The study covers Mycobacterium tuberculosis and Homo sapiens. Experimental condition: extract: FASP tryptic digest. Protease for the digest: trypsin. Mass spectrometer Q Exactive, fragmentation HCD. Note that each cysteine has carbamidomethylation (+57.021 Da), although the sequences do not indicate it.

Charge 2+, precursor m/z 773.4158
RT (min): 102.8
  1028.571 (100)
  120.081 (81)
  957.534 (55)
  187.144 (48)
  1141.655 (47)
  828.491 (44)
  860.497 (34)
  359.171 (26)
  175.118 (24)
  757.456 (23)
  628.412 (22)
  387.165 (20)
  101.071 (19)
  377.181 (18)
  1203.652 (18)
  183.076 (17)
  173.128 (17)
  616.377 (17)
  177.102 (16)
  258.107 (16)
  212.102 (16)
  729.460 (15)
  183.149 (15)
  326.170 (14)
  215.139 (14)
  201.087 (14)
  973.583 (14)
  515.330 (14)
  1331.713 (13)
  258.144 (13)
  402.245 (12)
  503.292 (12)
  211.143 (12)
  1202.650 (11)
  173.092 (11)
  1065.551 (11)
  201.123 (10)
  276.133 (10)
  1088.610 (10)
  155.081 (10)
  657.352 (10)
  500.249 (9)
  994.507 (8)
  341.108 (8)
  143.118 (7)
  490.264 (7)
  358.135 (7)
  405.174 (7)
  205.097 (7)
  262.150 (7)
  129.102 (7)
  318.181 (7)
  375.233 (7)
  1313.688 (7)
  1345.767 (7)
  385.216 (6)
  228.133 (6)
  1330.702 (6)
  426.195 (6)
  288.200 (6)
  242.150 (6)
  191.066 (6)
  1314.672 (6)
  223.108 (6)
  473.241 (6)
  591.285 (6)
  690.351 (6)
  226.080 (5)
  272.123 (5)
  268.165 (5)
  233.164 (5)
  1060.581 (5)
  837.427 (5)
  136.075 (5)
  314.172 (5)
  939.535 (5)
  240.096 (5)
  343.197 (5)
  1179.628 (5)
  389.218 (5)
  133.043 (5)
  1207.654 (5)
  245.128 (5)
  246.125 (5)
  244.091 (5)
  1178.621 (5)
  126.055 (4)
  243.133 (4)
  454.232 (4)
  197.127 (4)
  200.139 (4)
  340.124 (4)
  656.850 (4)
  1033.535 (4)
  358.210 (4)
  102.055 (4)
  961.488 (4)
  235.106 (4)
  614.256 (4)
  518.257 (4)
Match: EAGFLAEAELLNLR (99%)
Modified residues: none | Calculated mass: 1544.8199 Da | Bonds covered: 12 of 13 | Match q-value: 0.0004 | Species: Homo sapiens | Neutral mass: 1544.817 Da | Peptide ends: one end was not made by the enzyme | Order taken from the database: E1-A2
Assigned peaks:
mz,ion
102.055,a1
120.081,F immonium
173.092,a2
175.118,y1
177.102,int GF-CO
183.076,b2-H2O
200.139,int LN-CO
201.087,b2
205.097,int GF
215.139,int EL-CO
228.133,int LN
240.096,b3-H2O
243.133,int EL
258.107,b3
272.123,int AEA
276.133,int AGF
288.200,y2
314.172,int LAE
318.181,int GFL
377.181,a4
385.216,y3-NH3
387.165,b4-H2O
389.218,int AGFL
402.245,y3
405.174,b4
490.264,a5
500.249,b5-H2O
515.330,y4
518.257,b5
628.412,y5
757.456,y6
828.491,y7
957.534,y8
1028.571,y9
1141.655,y10